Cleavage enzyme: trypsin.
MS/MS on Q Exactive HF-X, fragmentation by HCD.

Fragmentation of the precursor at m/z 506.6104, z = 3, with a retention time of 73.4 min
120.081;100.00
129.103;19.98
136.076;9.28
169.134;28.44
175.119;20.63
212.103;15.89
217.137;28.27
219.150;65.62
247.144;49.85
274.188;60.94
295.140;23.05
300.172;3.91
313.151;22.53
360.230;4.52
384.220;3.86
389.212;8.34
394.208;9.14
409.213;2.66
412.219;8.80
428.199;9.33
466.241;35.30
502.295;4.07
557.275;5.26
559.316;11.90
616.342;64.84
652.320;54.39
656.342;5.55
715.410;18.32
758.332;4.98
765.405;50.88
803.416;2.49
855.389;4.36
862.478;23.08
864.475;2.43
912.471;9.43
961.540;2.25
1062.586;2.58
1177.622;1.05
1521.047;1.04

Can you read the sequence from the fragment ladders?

The uncharged mass of the precursor at m/z 506.6104 (3+) is 1516.809 Da.

y ions, from the C-terminus, starting at water plus a proton (19.018):
y1 175.119: +156.101 = R
y2 274.188: +99.069 = V
y3 389.212: +115.024 = D
y4 502.295: +113.083 = L/I
y5 559.316: +57.021 = G
y6 616.342: +57.026 = G
y7 715.410: +99.068 = V
y8 862.478: +147.068 = F
y9 961.540: +99.062 = V
y10 1062.586: +101.046 = T
The whole peptide (MH+) lies 455.23 above the last y ion, matching a gap (residues unknown)

b-ion series, N-terminus onward, starting at 1.007 (a proton):
b ion 557.275: +556.268 = a gap (residues unknown)
b ion 656.342: +99.067 = V
b ion 803.416: +147.074 = F

The steps fix [gap 455.23]TVFVGGLDVR, where a mass stands for residues that they leave open. L is written for L/I.

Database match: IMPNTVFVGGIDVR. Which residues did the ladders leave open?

455.23 Da is IMPN, whose residues add up to 455.220.
Its calculated mass is 1516.807 Da, and the precursor gives 1516.809.

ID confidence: high, 99%
Explained peaks:
120.081  imm F
616.342  y6
274.188  y2
217.137  a2
862.478  y8
295.140  int(PNT-H2O)
313.151  int(PNT)
175.119  y1
715.410  y7
212.103  int(PN)
559.316  y5
412.219  int(PNTV)
389.212  y3
656.342  b6
557.275  b5
502.295  y4
1062.586  y10
803.416  b7
961.540  y9
Probably co-isolated: VFLWGSFR (2+), giving b2 247.144, b3 360.230, y4 466.241, y5 652.320, y6 765.405, y7 912.471